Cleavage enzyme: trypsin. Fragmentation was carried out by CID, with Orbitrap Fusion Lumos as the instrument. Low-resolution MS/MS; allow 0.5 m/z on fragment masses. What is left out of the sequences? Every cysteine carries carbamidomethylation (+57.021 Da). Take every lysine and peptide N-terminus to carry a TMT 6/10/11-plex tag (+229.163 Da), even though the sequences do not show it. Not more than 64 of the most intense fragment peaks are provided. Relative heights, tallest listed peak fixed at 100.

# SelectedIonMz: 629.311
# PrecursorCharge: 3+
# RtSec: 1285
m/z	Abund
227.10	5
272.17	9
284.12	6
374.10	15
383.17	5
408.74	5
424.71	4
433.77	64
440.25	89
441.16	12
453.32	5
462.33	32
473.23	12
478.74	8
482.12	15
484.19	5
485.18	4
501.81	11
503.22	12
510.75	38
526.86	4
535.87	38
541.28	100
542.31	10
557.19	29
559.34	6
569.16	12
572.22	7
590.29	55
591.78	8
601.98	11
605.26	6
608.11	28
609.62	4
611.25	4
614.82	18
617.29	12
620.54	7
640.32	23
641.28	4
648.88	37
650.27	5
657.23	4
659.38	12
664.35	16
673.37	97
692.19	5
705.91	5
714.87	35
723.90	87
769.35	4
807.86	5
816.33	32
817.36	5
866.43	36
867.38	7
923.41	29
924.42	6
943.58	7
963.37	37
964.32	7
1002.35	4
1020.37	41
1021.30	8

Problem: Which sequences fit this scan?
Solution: GSESPEM[Oxidation]GPEVTPAPR
Reliability: very strong, 99%

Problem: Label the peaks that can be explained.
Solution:
y2 +PR 272.17
y4 +PA 440.25
y5 +T 541.28
y6 +V 640.32
y7 +E 769.35
y8 +P 866.43
y8 2+ 433.77
y9 +G 923.41
y9 2+ 462.33
y10 2+ +M[Oxidation] 535.87
y12 2+ +PE 648.88
y13 2+ +S 692.19
b2 +GS 374.10
b3 +E 503.22
b4 +S 590.29
b6 +PE 816.33
b7 +M[Oxidation] 963.37
b7 2+ 482.12
b8 +G 1020.37
b8 2+ 510.75
b9 2+ +P 559.34
b11 2+ +EV 673.37
b12 2+ +T 723.90
b14 2+ +PA 807.86
y8-H2O 2+ 424.71
b4-H2O 572.22
b8-H2O 1002.35
b8-H2O 2+ 501.81
b10-H2O 2+ 614.82
b11-H2O 2+ 664.35
b12-H2O 2+ 714.87
a5 659.38
y11-NH3 2+ or y11-H2O 2+ 591.78
y4 iso1 441.16
y5 iso1 542.31
y6 iso1 641.28
b6 iso1 817.36
y8 iso1 867.38
y9 iso1 924.42
b7 iso1 964.32
b8 iso1 1021.30

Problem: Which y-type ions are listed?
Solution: y2, y4, y5, y6, y7, y8, y9, y10, y12 and y13.

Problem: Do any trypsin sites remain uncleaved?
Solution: No, none.

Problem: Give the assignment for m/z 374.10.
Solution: m/z 374.10, ion b2, the first 2 residues (GS), charge 1+.

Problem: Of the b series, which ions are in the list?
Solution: b2, b3, b4, b6, b7, b8, b9, b11, b12 and b14.